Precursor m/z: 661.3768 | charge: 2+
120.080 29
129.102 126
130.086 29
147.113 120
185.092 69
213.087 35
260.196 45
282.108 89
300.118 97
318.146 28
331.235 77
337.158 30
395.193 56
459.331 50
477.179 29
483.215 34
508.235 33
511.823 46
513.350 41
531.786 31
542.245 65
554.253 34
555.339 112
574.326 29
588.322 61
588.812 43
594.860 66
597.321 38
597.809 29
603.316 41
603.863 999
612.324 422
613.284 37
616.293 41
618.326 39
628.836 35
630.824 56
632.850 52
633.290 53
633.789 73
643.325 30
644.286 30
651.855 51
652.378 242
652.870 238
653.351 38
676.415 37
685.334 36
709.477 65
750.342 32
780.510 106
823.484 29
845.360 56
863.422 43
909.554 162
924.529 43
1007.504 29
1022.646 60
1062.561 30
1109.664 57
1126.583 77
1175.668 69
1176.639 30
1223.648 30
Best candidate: DPSLEAHIKALK (near certain, 99%)
Elemental formula: C59H100N16O18 | Theoretical neutral mass: 1320.7402 Da | Mass error: -0.8 ppm | Share of listed intensity explained: 64% | Bonds covered: 11 of 11 | Order not fixed by the main ion series: none
Fragment assignments: {"129.102": "y1-H2O", "130.086": "y1-NH3", "147.113": "y1", "185.092": "a2", "213.087": "b2", "260.196": "y2", "282.108": "b3-H2O", "300.118": "b3", "331.235": "y3", "395.193": "b4-H2O", "459.331": "y4", "511.823": "y9^2", "531.786": "b10^2", "542.245": "b5", "555.339": "y10^2", "588.322": "b11^2", "594.860": "y11-H2O^2", "603.863": "y11^2", "613.284": "b6", "652.378": "precursor-H2O^2", "652.870": "precursor-NH3^2", "709.477": "y6", "750.342": "b7", "780.510": "y7", "863.422": "b8", "909.554": "y8", "1022.646": "y9", "1062.561": "b10", "1109.664": "y10"}

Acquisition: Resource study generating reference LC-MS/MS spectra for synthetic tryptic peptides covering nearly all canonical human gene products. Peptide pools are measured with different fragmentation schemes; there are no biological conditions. Spectra were acquired by HCD fragmentation. Material: synthetic peptides.